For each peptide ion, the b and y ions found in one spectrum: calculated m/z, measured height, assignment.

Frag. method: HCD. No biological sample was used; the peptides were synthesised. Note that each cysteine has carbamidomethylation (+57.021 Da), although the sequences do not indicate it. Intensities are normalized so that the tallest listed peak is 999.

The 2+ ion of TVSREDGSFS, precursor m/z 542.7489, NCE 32
106.050	180	y1+
201.123	140	b2+
253.118	170	y2+
373.177	20	b7++
416.693	20	b8++
444.257	30	b4+
573.299	20	b5+
688.326	150	b6+
745.348	160	b7+
797.342	40	y7+
832.380	999	b8+
884.374	599	y8+
979.448	140	b9+
983.443	30	y9+

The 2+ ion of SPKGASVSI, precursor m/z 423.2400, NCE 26
132.102	529	y1+
185.092	40	b2+
219.134	959	y2+
313.187	30	b3+
314.177	30	b7++
357.693	130	b8++
370.208	10	b4+
379.724	20	y8++
405.234	10	y4+
441.246	80	b5+
528.278	210	b6+
627.346	999	b7+
661.388	20	y7+
714.378	579	b8+

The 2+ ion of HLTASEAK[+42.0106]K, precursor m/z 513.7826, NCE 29
147.113	70	y1+
251.150	999	b2+
317.218	230	y2+
352.198	80	b3+
388.255	160	y3+
423.235	30	b4+
440.730	10	b8++
510.267	20	b5+
517.298	30	y4+
604.330	100	y5+
639.310	110	b6+
675.367	140	y6+
710.347	180	b7+
776.415	839	y7+
889.499	210	y8+